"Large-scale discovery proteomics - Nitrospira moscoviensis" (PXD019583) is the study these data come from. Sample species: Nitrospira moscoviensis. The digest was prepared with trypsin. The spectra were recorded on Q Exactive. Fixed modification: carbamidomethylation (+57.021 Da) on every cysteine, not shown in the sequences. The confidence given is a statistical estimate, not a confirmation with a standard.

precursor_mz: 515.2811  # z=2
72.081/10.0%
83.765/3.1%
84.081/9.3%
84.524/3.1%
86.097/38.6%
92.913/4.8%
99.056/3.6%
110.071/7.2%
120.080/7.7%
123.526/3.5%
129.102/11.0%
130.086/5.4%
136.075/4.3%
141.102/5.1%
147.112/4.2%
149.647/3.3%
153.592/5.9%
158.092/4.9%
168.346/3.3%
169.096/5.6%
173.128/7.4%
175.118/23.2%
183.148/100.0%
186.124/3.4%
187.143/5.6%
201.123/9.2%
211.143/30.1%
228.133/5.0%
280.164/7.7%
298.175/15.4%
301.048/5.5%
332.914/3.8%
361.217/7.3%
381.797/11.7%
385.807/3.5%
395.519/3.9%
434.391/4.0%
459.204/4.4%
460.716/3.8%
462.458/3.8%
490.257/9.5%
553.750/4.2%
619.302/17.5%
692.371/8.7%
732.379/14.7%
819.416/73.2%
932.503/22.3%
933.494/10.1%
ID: PLSIEEVSR
Estimated confidence: secure
PTMs: none
Elemental formula: C44H76N12O16
Error: -2.5 ppm
Bond coverage: 7 of 8
Source protein: Pyrophosphate--fructose 6-phosphate 1-phosphotransferase (pfp, A0A0K2GGX4)
Protein positions: 58-66
Taxon: Nitrospira moscoviensis
Precursor neutral mass: 1028.548 Da
Labelled peaks:
- imm(V), 72.081
- imm(L/I), 86.097
- y(1)-NH3, 158.092
- internal LS-CO, 173.128
- y(1), 175.118
- a(2), 183.148
- internal LS, 201.123
- b(2), 211.143
- b(3)-H2O, 280.164
- b(3), 298.175
- y(3), 361.217
- internal SIEE, 459.204
- y(4), 490.257
- y(5), 619.302
- y(6), 732.379
- y(7), 819.416
- y(8), 932.503